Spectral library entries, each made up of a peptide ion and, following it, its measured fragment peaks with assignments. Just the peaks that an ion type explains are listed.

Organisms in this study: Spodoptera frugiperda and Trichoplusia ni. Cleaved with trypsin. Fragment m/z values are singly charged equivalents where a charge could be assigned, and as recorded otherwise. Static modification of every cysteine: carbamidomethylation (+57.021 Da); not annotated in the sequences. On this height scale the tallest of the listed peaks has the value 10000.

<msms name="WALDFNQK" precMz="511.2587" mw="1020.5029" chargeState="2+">
<mz>120.081 129.102 147.113 159.092 230.129 243.108 258.120 258.149 263.103 275.171 372.191 389.215 519.260 536.279 651.310 747.370 764.395 835.433</mz>
<i>1271 1158 746 8340 4270 498 2690 1042 475 650 735 1675 764 2710 4673 616 10000 9473</i>
<ann>"F immonium" "y1-H2O" "y1" "W immonium" "a2" "internal-NQ" "b2" "y2-NH3" "internal-DF" "y2" "y3-NH3" "y3" "y4-NH3" "y4" "y5" "y6-NH3" "y6" "y7"</ann>
</msms>
Reliability: 99%

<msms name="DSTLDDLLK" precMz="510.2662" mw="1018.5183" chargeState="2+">
<mz>129.103 130.087 147.113 175.072 185.056 187.144 197.129 203.067 215.139 229.119 260.197 286.104 304.115 344.146 373.282 445.194 457.230 488.308 603.336 716.420 799.459 817.468</mz>
<i>529 638 1730 4138 726 1656 670 1514 543 326 1837 2817 369 2700 1360 732 1346 1816 9810 10000 626 6738</i>
<ann>"y1-H2O" "y1-NH3" "y1" "a2" "b2-H2O" "internal-TL-CO" "internal-TL-H2O" "b2" "internal-TL" "internal-LD" "y2" "b3-H2O" "b3" "internal-LDD" "y3" "internal-TLDD" "internal-LDDL" "y4" "y5" "y6" "y7-H2O" "y7"</ann>
</msms>
Reliability: 90%
Could also be: DSTIDDILK (5%)

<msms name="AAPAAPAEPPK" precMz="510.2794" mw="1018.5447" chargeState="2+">
<mz>129.102 141.102 143.082 169.098 240.135 244.165 298.142 311.172 319.679 341.218 382.207 395.196 452.247 537.270 638.353 709.390 780.425 877.479</mz>
<i>230 1155 438 2766 2007 396 365 435 363 5605 308 235 262 995 5386 3625 2566 10000</i>
<ann>"y1-H2O" "internal-AP-CO" "b2" "internal-AP" "b3" "y2" "internal-PAE" "b4" "y6++" "y3" "b5" "internal-PAEP" "y4-H2O" "internal-PAAPAE" "y6" "y7" "y8" "y9"</ann>
</msms>
Reliability: 99%

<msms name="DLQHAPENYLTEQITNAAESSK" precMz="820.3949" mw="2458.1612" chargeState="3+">
<mz>136.076 201.123 231.099 234.144 287.138 321.177 359.154 450.221 494.237 521.255 537.278 565.273 592.296 633.298 706.339 790.369 791.370 807.383 905.414 920.467 1031.512 1048.535 1068.474 1177.585 1181.561 1278.614 1411.658</mz>
<i>2627 526 1140 481 506 1937 754 630 1698 2183 772 3972 1393 556 2072 446 1290 9321 6763 4543 3157 2407 10000 683 1893 1365 442</i>
<ann>"Y immonium" "a2" "internal-TE" "y2" "internal-TNA" "y3" "internal-TEQ" "y4" "b4" "y5" "a5" "b5" "y6" "b11-NH3++" "y7" "y8-NH3" "b7" "y8" "b8" "y9" "y10-NH3" "y10" "b9" "y11" "b10" "y12" "b12"</ann>
</msms>
Reliability: 99%